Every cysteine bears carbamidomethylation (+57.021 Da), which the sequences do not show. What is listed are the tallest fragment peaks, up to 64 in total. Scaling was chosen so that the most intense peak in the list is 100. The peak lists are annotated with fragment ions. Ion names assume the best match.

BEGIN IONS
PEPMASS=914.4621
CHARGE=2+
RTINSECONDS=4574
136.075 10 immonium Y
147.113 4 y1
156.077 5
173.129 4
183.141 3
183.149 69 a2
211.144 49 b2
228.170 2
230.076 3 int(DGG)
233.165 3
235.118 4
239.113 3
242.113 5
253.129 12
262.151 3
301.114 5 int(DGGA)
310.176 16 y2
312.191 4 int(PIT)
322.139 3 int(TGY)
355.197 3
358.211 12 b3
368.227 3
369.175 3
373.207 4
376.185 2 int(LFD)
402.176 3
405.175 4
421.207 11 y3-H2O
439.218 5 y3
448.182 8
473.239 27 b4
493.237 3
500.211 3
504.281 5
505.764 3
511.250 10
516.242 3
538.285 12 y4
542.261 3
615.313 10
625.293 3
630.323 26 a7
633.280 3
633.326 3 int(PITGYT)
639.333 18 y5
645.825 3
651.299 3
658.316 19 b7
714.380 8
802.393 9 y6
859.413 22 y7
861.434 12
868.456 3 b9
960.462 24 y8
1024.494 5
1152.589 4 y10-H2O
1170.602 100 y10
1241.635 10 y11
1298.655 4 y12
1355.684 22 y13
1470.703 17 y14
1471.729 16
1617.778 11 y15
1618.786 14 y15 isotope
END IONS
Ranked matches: {"PLFDGGAPITGYTVEYK": 0.99}
Chemical formula: C86H126N18O26
Error: +0.3 ppm
Backbone bonds with an ion: 14 of 16
Protein's organism: Mus musculus
Neutral mass: 1826.910 Da
Order not fixed by the main ion series: P1-L2, P8-I9

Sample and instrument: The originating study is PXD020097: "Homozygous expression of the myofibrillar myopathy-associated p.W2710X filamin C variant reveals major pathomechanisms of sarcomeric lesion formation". Material from Mus musculus was analysed. Sample details: material: soleus muscle fiber sarcoplasm, laser-microdissected; extract: tryptic digest. Protein digestion was performed with trypsin. The data come from Q Exactive.